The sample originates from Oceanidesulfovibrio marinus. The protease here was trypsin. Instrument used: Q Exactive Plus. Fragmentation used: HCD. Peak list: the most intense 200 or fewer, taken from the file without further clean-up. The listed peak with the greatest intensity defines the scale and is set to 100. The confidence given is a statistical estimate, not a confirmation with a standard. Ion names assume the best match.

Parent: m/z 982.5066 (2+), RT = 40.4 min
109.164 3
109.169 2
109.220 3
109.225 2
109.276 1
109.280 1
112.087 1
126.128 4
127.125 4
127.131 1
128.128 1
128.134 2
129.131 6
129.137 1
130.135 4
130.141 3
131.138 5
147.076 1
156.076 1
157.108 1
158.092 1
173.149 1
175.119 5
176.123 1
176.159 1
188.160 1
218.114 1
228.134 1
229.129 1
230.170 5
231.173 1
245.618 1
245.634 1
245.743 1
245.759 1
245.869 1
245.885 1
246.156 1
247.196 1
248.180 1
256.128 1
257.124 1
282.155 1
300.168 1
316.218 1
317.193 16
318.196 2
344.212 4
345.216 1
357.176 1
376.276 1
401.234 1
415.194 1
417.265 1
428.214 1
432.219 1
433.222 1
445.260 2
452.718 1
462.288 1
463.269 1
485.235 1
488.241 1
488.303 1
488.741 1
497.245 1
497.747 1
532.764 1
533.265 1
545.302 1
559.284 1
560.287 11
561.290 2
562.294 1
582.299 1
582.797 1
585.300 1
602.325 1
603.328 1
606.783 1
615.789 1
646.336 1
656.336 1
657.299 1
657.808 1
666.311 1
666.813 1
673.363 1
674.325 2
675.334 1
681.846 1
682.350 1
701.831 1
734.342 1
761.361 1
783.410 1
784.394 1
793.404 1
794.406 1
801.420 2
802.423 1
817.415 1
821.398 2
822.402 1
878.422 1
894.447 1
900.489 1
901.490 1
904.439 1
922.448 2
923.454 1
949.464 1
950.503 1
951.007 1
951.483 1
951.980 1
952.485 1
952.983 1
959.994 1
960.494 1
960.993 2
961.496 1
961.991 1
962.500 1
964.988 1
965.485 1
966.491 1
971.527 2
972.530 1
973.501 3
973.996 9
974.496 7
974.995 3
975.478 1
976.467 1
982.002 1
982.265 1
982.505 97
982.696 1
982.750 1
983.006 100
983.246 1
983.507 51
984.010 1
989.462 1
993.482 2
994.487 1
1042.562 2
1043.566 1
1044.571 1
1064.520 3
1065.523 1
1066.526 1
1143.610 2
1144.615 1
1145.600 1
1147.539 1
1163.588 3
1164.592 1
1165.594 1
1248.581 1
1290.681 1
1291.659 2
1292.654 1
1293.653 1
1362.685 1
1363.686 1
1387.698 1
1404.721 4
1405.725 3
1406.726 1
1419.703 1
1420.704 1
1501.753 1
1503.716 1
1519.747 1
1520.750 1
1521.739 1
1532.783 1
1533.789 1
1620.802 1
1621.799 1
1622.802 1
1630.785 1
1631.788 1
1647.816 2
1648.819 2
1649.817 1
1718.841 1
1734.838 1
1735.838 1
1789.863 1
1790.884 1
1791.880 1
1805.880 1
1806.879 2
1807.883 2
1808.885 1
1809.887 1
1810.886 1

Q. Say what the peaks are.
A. 112.09 imm(R-17), 126.13 reporter, 127.13 reporter, 127.13 reporter, 128.13 reporter, 128.13 reporter, 129.13 reporter, 129.14 reporter, 130.14 reporter, 130.14 reporter, 131.14 reporter, 157.11 y(1)-18, 158.09 y(1)-17, 175.12 y(1), 176.12 y(1)+i, 228.13 internal VQ, 229.13 y(2)-17, 230.17 cleaved tag, 231.17 cleaved tag+i, 246.16 y(2), 257.12 internal QAG, 300.17 y(3)-17, 316.22 a(1), 317.19 y(3), 318.20 y(3)+i, 344.21 b(1), 345.22 b(1)+i, 357.18 internal AGID, 415.19 y(4)-17, 417.27 a(2), 432.22 y(4), 433.22 y(4)+i, 445.26 b(2), 545.30 y(5), 560.29 b(3), 561.29 b(3)+i, 562.29 b(3)+2i, 585.30 y(6)-17, 602.33 y(6), 603.33 y(6)+i, 646.34 a(4), 656.34 y(7)-17, 657.30 b(4)-17, 673.36 y(7), 674.33 b(4), 675.33 b(4)+i, 783.41 y(8)-18, 784.39 y(8)-17, 793.40 a(5), 794.41 a(5)+i, 801.42 y(8), 802.42 y(8)+i, 821.40 b(5), 822.40 b(5)+i, 894.45 a(6), 900.49 y(9), 901.49 y(9)+i, 904.44 b(6)-18, 922.45 b(6), 923.45 b(6)+i, 965.49 a(7), 966.49 a(7)+i, 971.53 y(10), 972.53 y(10)+i, 973.50 precursor-18^2, 974.00 precursor-17^2, 974.50 precursor-17^2+i, 975.00 precursor-17^2+2i, 975.48 b(7)-18, 982.51 precursor^2, 983.01 precursor^2+i, 983.51 precursor^2+2i, 984.01 precursor^2+3i, 993.48 b(7), 994.49 b(7)+i, 1042.56 y(11), 1043.57 y(11)+i, 1044.57 y(11)+2i, 1064.52 b(8), 1065.52 b(8)+i, 1066.53 b(8)+2i, 1143.61 y(12), 1144.62 y(12)+i, 1163.59 b(9), 1164.59 b(9)+i, 1165.59 b(9)+2i, 1290.68 y(13), 1362.69 b(11), 1363.69 b(11)+i, 1387.70 y(14)-17, 1404.72 y(14), 1405.73 y(14)+i, 1406.73 y(14)+2i, 1419.70 b(12), 1420.70 b(12)+i, 1519.75 y(15), 1520.75 y(15)+i, 1532.78 b(13), 1533.79 b(13)+i, 1620.80 y(16), 1621.80 y(16)+i, 1622.80 y(16)+2i, 1630.79 b(14)-17, 1631.79 b(14)-17+i, 1647.82 b(14), 1648.82 b(14)+i, 1649.82 b(14)+2i, 1718.84 b(15)

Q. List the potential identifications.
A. [+229.1629]-NTDNFTAAVQAGIDAAR
Confidence: 99%
Alternative assignments: none

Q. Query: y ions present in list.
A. y1, y2, y3, y4, y5, y6, y7, y8, y9, y10, y11, y12, y13, y14, y15 and y16.

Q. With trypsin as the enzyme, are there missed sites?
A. None were missed.